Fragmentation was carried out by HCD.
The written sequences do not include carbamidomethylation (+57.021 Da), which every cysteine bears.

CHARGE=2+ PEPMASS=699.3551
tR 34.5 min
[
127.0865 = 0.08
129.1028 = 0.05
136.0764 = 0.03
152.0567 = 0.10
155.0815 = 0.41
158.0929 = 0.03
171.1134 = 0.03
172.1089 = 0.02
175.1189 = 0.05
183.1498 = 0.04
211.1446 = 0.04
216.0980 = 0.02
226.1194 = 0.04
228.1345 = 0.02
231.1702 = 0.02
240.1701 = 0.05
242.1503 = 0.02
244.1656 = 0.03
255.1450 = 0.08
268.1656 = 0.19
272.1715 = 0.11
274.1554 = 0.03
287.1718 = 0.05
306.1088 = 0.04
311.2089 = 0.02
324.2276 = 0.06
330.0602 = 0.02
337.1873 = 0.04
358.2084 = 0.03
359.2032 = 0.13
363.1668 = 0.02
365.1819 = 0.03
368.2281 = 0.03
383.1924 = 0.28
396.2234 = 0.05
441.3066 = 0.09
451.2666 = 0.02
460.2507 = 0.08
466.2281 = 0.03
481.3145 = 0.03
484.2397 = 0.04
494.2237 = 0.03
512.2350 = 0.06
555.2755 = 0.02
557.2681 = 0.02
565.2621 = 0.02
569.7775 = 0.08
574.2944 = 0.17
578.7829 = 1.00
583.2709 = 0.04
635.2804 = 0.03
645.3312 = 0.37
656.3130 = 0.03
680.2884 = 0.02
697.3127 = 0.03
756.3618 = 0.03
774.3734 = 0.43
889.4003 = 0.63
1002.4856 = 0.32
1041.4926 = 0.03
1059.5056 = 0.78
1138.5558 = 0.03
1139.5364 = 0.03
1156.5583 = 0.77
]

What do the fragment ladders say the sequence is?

The neutral mass calculated from the precursor m/z 699.3551 and charge 2+ is 1396.696 Da.

y ladder (C-terminus first), start = water + proton (19.018):
y1 175.1189: +156.1011 = R
y2 272.1715: +97.0526 = P
y3 359.2032: +87.0317 = S
y4 460.2507: +101.0475 = T
y5 574.2944: +114.0437 = N
y6 645.3312: +71.0368 = A
y7 774.3734: +129.0422 = E
y8 889.4003: +115.0269 = D
y9 1002.4856: +113.0853 = L/I
y10 1059.5056: +57.0200 = G
y11 1156.5583: +97.0527 = P
MH+ - last y ion: 241.14 = a gap that could be L/I + Q

b series, reading in from the N-terminus, initial value a proton (1.007):
b 242.1503: +241.1430 = a gap that could be L/I + Q
b 396.2234: +154.0731 = a gap that could be G + P

What the steps support is [241.1430]PGLDEANTSPR; they leave the rest open. Any L could be I.

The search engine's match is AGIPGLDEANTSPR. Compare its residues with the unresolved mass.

Gap 241.1430 -> AGI (241.143)
Total: 1396.695 Da calculated, 1396.696 Da from the precursor.

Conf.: confident, 99%
Explained peaks: 127.0865 [internal PG-CO], 155.0815 [internal PG], 158.0929 [y1-NH3], 171.1134 [internal GI], 175.1189 [y1], 183.1498 [internal IP-CO], 211.1446 [internal IP], 216.0980 [internal NT], 242.1503 [b3], 255.1450 [y2-NH3], 268.1656 [internal GIP], 272.1715 [y2], 359.2032 [y3], 368.2281 [a5], 383.1924 [internal PGLD], 396.2234 [b5], 460.2507 [y4], 512.2350 [internal PGLDE], 557.2681 [y5-NH3], 569.7775 [y11-H2O²⁺], 574.2944 [y5], 578.7829 [y11²⁺], 583.2709 [internal PGLDEA], 645.3312 [y6], 756.3618 [y7-H2O], 774.3734 [y7], 889.4003 [y8], 1002.4856 [y9], 1041.4926 [y10-H2O], 1059.5056 [y10], 1138.5558 [y11-H2O], 1139.5364 [y11-NH3], 1156.5583 [y11]